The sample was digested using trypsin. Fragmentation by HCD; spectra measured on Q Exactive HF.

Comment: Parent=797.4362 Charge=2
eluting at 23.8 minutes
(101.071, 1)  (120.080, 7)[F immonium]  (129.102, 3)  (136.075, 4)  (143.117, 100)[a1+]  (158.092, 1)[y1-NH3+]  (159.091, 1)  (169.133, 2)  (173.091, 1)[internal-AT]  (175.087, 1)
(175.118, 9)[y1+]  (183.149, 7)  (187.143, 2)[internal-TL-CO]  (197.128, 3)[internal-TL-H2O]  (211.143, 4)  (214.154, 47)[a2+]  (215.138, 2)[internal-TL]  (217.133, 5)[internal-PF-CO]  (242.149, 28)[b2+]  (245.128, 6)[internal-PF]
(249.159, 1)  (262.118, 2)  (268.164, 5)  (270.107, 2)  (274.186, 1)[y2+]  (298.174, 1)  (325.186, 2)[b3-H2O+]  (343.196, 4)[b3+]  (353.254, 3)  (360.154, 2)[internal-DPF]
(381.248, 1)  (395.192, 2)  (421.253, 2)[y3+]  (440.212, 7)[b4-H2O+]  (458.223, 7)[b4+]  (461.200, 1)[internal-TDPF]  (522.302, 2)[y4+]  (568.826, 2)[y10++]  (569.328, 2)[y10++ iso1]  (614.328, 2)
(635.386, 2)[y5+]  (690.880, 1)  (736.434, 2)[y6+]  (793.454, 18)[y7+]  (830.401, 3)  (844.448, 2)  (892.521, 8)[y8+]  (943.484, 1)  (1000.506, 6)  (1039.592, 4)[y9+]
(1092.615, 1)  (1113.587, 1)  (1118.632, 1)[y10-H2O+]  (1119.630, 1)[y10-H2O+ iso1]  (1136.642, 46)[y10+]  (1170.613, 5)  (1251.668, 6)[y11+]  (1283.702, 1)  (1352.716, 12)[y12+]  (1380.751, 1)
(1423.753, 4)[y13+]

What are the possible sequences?
- [Carbamidomethyl]-IATDPFVGTLTFVR, probability 0.90